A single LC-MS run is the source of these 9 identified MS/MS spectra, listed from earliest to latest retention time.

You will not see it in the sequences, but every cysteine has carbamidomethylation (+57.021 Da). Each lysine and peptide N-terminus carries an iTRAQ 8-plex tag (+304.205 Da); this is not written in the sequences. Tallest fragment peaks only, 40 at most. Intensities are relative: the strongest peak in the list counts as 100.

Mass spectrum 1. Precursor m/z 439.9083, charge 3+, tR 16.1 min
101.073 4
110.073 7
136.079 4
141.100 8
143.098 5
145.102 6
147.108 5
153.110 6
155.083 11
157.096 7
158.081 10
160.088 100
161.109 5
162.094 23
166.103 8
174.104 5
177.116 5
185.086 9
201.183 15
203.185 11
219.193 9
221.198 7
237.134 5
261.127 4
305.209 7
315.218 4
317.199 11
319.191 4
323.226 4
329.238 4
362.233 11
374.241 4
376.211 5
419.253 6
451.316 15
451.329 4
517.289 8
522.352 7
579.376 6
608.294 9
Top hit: GMDMGAK
Assignment confidence: probable, 90%
Interpreted peaks:
101.073 4 none
110.073 7 none
136.079 4 none
141.100 8 none
143.098 5 none
145.102 6 none
147.108 5 none
153.110 6 none
155.083 11 none
157.096 7 none
158.081 10 none
160.088 100 none
161.109 5 none
162.094 23 none
166.103 8 none
174.104 5 none
177.116 5 none
185.086 9 none
201.183 15 none
203.185 11 none
219.193 9 none
221.198 7 none
237.134 5 none
261.127 4 none
305.209 7 cleaved tag
315.218 4 none
317.199 11 none
319.191 4 none
323.226 4 none
329.238 4 none
362.233 11 b(1)
374.241 4 none
376.211 5 none
419.253 6 none
451.316 15 y(1)
451.329 4 none
517.289 8 none
522.352 7 y(2)
579.376 6 y(3)
608.294 9 b(3)

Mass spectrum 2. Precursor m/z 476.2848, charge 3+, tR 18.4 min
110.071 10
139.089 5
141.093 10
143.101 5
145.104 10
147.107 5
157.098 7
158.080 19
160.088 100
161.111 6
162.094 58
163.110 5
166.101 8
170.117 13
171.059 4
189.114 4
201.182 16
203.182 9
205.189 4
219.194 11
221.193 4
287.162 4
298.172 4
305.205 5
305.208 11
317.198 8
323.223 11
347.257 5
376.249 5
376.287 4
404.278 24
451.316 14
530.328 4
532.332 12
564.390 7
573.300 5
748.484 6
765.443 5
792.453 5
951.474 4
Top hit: VQM[Oxidation]PSLK
Assignment confidence: probable, 90%
Interpreted peaks:
110.071 10 none
139.089 5 none
141.093 10 none
143.101 5 none
145.104 10 none
147.107 5 none
157.098 7 none
158.080 19 none
160.088 100 none
161.111 6 none
162.094 58 none
163.110 5 none
166.101 8 none
170.117 13 none
171.059 4 none
189.114 4 none
201.182 16 none
203.182 9 none
205.189 4 none
219.194 11 none
221.193 4 none
287.162 4 none
298.172 4 none
305.205 5 none
305.208 11 none
317.198 8 none
323.223 11 none
347.257 5 none
376.249 5 none
376.287 4 a(1)
404.278 24 b(1)
451.316 14 y(1)
530.328 4 none
532.332 12 b(2)
564.390 7 none
573.300 5 none
748.484 6 y(4)
765.443 5 none
792.453 5 none
951.474 4 none

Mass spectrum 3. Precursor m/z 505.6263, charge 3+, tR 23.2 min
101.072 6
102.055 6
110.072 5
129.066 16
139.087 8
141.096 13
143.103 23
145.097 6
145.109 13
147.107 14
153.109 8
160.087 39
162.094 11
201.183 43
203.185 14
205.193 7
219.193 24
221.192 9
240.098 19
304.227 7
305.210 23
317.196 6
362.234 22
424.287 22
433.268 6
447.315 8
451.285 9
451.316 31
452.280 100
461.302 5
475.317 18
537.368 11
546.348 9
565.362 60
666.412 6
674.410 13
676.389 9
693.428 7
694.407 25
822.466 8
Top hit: FLEQQNK
Assignment confidence: confident, 98%
Interpreted peaks:
101.072 6 Q immonium
102.055 6 E immonium
110.072 5 none
129.066 16 none
139.087 8 none
141.096 13 none
143.103 23 none
145.097 6 none
145.109 13 none
147.107 14 none
153.109 8 none
160.087 39 none
162.094 11 none
201.183 43 none
203.185 14 none
205.193 7 none
219.193 24 none
221.192 9 none
240.098 19 none
304.227 7 none
305.210 23 cleaved tag
317.196 6 none
362.234 22 none
424.287 22 a(1)
433.268 6 none
447.315 8 none
451.285 9 none
451.316 31 y(1)
452.280 100 b(1)
461.302 5 none
475.317 18 none
537.368 11 a(2)
546.348 9 none
565.362 60 b(2)
666.412 6 a(3)
674.410 13 none
676.389 9 b(3)-H2O
693.428 7 y(3)
694.407 25 b(3)
822.466 8 b(4)

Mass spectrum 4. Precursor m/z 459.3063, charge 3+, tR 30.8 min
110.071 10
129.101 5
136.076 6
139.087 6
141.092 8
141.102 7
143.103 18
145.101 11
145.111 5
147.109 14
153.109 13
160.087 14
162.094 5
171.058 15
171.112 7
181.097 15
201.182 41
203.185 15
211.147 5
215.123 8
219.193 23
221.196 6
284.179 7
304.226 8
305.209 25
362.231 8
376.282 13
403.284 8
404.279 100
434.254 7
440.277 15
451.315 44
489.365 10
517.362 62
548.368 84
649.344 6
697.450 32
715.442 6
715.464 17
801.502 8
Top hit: VLPTIPK
Assignment confidence: confident, 99%
Interpreted peaks:
110.071 10 none
129.101 5 none
136.076 6 none
139.087 6 none
141.092 8 none
141.102 7 none
143.103 18 none
145.101 11 none
145.111 5 none
147.109 14 none
153.109 13 none
160.087 14 none
162.094 5 none
171.058 15 none
171.112 7 none
181.097 15 none
201.182 41 none
203.185 15 none
211.147 5 none
215.123 8 none
219.193 23 none
221.196 6 none
284.179 7 none
304.226 8 none
305.209 25 cleaved tag
362.231 8 none
376.282 13 a(1)
403.284 8 none
404.279 100 b(1)
434.254 7 none
440.277 15 none
451.315 44 y(1)
489.365 10 a(2)
517.362 62 b(2)
548.368 84 y(2)
649.344 6 none
697.450 32 b(4)-H2O
715.442 6 none
715.464 17 b(4)
801.502 8 none

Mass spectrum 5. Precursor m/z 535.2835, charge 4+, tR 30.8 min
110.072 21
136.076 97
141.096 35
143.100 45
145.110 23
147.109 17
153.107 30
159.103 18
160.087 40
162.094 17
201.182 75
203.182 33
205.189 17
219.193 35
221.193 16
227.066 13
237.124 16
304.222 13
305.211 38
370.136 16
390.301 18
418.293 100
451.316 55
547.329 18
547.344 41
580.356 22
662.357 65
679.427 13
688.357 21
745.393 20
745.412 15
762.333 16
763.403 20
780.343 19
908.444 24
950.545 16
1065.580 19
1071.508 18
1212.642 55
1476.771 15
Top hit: LEDTYFDRDVEK
Assignment confidence: confident, 99%
Interpreted peaks:
110.072 21 none
136.076 97 Y immonium
141.096 35 none
143.100 45 none
145.110 23 none
147.109 17 none
153.107 30 none
159.103 18 none
160.087 40 none
162.094 17 none
201.182 75 none
203.182 33 none
205.189 17 none
219.193 35 none
221.193 16 none
227.066 13 none
237.124 16 none
304.222 13 none
305.211 38 cleaved tag
370.136 16 none
390.301 18 a(1)
418.293 100 b(1)
451.316 55 y(1)
547.329 18 none
547.344 41 b(2)
580.356 22 y(2)
662.357 65 b(3)
679.427 13 y(3)
688.357 21 y(8)^2
745.393 20 none
745.412 15 b(4)-H2O
762.333 16 none
763.403 20 b(4)
780.343 19 none
908.444 24 b(5)-H2O
950.545 16 y(5)
1065.580 19 y(6)
1071.508 18 none
1212.642 55 y(7)
1476.771 15 y(9)

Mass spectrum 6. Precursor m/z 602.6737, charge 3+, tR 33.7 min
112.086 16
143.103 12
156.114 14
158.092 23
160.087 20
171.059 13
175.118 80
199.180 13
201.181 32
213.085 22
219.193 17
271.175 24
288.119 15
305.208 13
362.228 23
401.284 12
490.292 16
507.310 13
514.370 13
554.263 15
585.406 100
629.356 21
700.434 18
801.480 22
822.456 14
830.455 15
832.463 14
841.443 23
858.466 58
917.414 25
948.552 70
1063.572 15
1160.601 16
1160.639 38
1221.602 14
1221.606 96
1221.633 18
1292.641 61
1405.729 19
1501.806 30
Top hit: GQRPDFTDAIILR
Assignment confidence: confident, 99%
Interpreted peaks:
112.086 16 R-NH3 immonium
143.103 12 none
156.114 14 none
158.092 23 y(1)-NH3
160.087 20 none
171.059 13 none
175.118 80 y(1)
199.180 13 none
201.181 32 none
213.085 22 int(PD)
219.193 17 none
271.175 24 y(2)-NH3
288.119 15 int(TDA)
305.208 13 none
362.228 23 b(1)
401.284 12 y(3)
490.292 16 b(2)
507.310 13 none
514.370 13 y(4)
554.263 15 none
585.406 100 y(5)
629.356 21 b(3)-NH3
700.434 18 y(6)
801.480 22 y(7)
822.456 14 none
830.455 15 none
832.463 14 none
841.443 23 b(5)-NH3
858.466 58 b(5)
917.414 25 none
948.552 70 y(8)
1063.572 15 y(9)
1160.601 16 none
1160.639 38 y(10)
1221.602 14 none
1221.606 96 b(8)
1221.633 18 none
1292.641 61 b(9)
1405.729 19 b(10)
1501.806 30 b(11)-NH3

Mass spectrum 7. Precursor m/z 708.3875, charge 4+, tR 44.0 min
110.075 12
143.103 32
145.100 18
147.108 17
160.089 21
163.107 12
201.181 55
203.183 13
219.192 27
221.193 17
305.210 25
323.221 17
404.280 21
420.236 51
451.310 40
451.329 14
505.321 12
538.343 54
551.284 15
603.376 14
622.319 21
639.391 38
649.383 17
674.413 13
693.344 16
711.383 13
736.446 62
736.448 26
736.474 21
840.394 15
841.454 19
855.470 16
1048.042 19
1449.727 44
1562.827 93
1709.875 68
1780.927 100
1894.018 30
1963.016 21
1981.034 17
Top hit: DMAAFNERPIIFALSNPTSK
Assignment confidence: confident, 99%
Interpreted peaks:
110.075 12 none
143.103 32 none
145.100 18 none
147.108 17 none
160.089 21 none
163.107 12 none
201.181 55 none
203.183 13 none
219.192 27 none
221.193 17 none
305.210 25 cleaved tag
323.221 17 none
404.280 21 none
420.236 51 b(1)
451.310 40 y(1)
451.329 14 none
505.321 12 none
538.343 54 y(2)
551.284 15 b(2)
603.376 14 none
622.319 21 b(3)
639.391 38 y(3)
649.383 17 none
674.413 13 none
693.344 16 b(4)
711.383 13 none
736.446 62 none
736.448 26 y(4)
736.474 21 none
840.394 15 none
841.454 19 none
855.470 16 none
1048.042 19 b(16)^2
1449.727 44 b(10)
1562.827 93 b(11)
1709.875 68 b(12)
1780.927 100 b(13)
1894.018 30 b(14)
1963.016 21 b(15)-H2O
1981.034 17 b(15)

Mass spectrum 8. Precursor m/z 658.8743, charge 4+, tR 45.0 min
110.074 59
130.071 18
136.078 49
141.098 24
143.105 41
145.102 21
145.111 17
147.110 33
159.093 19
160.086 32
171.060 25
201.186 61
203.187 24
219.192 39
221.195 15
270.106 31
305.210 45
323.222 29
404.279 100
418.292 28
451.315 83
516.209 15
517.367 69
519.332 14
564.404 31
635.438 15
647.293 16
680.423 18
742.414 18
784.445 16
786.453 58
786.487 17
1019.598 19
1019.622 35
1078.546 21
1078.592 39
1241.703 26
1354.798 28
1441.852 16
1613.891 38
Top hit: VLPGDYEILATHPTWALK
Assignment confidence: confident, 99%
Interpreted peaks:
110.074 59 H immonium
130.071 18 none
136.078 49 Y immonium
141.098 24 none
143.105 41 none
145.102 21 none
145.111 17 none
147.110 33 none
159.093 19 W immonium
160.086 32 none
171.060 25 none
201.186 61 none
203.187 24 none
219.192 39 none
221.195 15 none
270.106 31 none
305.210 45 none
323.222 29 none
404.279 100 b(1)
418.292 28 none
451.315 83 y(1)
516.209 15 none
517.367 69 b(2)
519.332 14 none
564.404 31 y(2)
635.438 15 y(3)
647.293 16 none
680.423 18 none
742.414 18 none
784.445 16 none
786.453 58 b(5)
786.487 17 none
1019.598 19 none
1019.622 35 y(6)
1078.546 21 none
1078.592 39 b(7)
1241.703 26 none
1354.798 28 none
1441.852 16 y(10)
1613.891 38 b(12)

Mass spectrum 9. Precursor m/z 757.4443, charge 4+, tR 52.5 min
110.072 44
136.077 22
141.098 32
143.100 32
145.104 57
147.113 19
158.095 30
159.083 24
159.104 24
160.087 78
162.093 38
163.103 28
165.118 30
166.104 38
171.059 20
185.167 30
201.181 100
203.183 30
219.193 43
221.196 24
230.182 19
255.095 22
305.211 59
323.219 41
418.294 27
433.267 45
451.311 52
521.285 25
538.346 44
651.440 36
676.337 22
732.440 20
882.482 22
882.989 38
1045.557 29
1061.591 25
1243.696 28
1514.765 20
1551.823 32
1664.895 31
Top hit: QDQIQQVVNHGLVPFLVGVLSK
Assignment confidence: probable, 90%
Interpreted peaks:
110.072 44 H immonium
136.077 22 none
141.098 32 none
143.100 32 none
145.104 57 none
147.113 19 none
158.095 30 none
159.083 24 none
159.104 24 none
160.087 78 none
162.093 38 none
163.103 28 none
165.118 30 none
166.104 38 none
171.059 20 none
185.167 30 none
201.181 100 none
203.183 30 none
219.193 43 none
221.196 24 none
230.182 19 none
255.095 22 none
305.211 59 cleaved tag
323.219 41 none
418.294 27 none
433.267 45 b(1)
451.311 52 y(1)
521.285 25 none
538.346 44 y(2)
651.440 36 y(3)
676.337 22 none
732.440 20 none
882.482 22 b(13)^2
882.989 38 b(13)^2 iso1
1045.557 29 b(6)
1061.591 25 none
1243.696 28 b(8)
1514.765 20 none
1551.823 32 b(11)
1664.895 31 b(12)

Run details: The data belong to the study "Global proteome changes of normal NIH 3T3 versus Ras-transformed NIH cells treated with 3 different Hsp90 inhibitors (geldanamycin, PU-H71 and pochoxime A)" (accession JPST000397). Biological source: Mus musculus. Sample conditions: material: cultured fibroblast cells; time: 24 h treatment; medium: DMEM with 10% fetal bovine serum; mixed in run: normal NIH-3T3 and Ras-transformed NIH-3T3 cells treated with vehicle (DMSO), geldanamycin, PU-H71 or pochoxime A. The proteins underwent trypsin digestion. What were the spectra measured on? TripleTOF 5600.